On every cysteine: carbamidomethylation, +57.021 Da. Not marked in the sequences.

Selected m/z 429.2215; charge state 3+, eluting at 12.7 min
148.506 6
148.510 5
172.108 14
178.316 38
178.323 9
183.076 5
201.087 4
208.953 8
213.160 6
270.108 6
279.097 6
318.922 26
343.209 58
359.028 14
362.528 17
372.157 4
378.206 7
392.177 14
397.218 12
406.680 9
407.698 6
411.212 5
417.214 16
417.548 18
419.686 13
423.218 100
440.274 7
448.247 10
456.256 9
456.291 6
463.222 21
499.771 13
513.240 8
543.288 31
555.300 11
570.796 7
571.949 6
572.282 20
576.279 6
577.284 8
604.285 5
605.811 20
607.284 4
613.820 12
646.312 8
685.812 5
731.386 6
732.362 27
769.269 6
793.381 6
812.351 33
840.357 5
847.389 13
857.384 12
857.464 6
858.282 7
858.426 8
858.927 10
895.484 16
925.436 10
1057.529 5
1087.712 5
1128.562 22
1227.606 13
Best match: EASSRPSDLPAR
Estimated confidence: near certain, 99%
Competing matches: none
Molecular formula: C52H88N18O20; Cleavages seen: 10 of 11
Peak annotations: 172.108 is y3 2+; 183.076 is b2-H2O; 201.087 is b2; 270.108 is b3-H2O; 343.209 is y3; 362.528 is y10 3+; 378.206 is y7 2+; 392.177 is c4; 406.680 is b8-H2O 2+; 423.218 is p-H2O 3+; 440.274 is z4; 448.247 is z8 2+; 456.256 is y8 2+; 456.291 is y4; 463.222 is b9-H2O 2+; 499.771 is y9 2+; 513.240 is b5-H2O; 543.288 is y10 2+; 555.300 is z5; 570.796 is z11 2+; 732.362 is c7; 812.351 is b8-H2O; 847.389 is c8; 895.484 is z8; 925.436 is b9-H2O; 1057.529 is c10; 1128.562 is c11

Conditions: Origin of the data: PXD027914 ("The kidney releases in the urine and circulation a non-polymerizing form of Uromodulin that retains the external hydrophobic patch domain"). Sample details: organism: Homo sapiens; method: Orbitrap Fusion Lumos, trypsin digest, EThcD. The digest was prepared with trypsin. Acquired with EThcD fragmentation.